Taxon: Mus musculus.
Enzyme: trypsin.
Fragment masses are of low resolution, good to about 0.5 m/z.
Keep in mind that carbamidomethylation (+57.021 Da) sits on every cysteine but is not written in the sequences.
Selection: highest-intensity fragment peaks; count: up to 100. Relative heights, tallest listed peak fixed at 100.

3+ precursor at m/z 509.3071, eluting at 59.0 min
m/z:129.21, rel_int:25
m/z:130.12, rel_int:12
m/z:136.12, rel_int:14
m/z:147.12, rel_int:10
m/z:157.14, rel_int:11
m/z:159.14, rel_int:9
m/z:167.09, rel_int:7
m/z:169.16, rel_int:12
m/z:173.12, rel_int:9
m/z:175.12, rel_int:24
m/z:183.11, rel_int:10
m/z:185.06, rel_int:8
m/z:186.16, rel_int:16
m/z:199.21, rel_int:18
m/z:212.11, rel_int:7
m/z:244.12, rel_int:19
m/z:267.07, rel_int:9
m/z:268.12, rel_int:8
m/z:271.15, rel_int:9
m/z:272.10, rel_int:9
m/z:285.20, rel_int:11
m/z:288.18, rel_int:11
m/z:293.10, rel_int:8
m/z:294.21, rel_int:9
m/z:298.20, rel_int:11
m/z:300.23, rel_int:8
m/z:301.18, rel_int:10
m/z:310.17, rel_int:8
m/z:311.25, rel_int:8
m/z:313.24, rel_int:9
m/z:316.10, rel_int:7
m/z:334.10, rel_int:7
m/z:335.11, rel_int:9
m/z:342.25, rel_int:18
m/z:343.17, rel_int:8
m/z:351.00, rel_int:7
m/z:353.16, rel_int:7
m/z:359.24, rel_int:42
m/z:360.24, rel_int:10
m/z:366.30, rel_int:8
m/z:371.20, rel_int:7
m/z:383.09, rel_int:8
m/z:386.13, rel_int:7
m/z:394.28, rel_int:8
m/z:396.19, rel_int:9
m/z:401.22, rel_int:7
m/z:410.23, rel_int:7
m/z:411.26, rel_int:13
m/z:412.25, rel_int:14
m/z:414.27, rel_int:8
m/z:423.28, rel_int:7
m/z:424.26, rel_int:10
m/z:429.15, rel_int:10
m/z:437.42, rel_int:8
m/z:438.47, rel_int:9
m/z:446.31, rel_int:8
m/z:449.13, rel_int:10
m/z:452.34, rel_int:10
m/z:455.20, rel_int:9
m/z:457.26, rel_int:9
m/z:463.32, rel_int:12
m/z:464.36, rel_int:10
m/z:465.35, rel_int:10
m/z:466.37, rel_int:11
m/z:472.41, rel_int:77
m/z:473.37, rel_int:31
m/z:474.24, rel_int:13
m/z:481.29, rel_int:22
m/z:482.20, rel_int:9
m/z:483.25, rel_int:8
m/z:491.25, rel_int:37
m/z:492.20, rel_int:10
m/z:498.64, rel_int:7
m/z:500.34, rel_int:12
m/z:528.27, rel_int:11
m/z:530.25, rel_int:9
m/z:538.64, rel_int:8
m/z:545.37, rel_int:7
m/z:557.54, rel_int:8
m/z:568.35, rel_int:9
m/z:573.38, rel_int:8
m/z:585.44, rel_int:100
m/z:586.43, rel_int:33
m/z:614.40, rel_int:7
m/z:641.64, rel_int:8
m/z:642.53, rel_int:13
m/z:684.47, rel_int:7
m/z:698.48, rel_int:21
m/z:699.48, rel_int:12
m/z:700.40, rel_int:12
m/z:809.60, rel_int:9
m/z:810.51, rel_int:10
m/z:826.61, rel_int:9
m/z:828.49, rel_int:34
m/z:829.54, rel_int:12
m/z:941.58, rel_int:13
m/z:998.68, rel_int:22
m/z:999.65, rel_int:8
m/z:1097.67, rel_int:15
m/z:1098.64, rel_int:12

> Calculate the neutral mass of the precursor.
1524.899 Da; that is (m/z − 1.00728) times 3.

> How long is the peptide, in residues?
Number of residues: 15.

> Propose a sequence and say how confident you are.
SGVGKVGDQILLAIR [confident]

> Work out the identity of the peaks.
585.44 is y5, 472.41 is y4, 359.24 is y3, 828.49 is b9, 586.43 is y5 iso1, 473.37 is y4 iso1, 175.12 is y1, 998.68 is y9, 698.48 is y6, 244.12 is b3, 1097.67 is y10, 412.25 is b5-NH3, 941.58 is y8 or b10, 411.26 is b5-H2O, 829.54 is b9 iso1, 700.40 is b8, 1098.64 is y10 iso1, 699.48 is y6 iso1, 157.14 is y1-H2O, 288.18 is y2, 528.27 is b6 or b11^2, 360.24 is y3 iso1, 301.18 is b4, 568.35 is y5-NH3 or b7-NH3, 271.15 is y2-NH3, 826.61 is y7, 999.65 is y9 iso1, 401.22 is a5, 351.00 is b8^2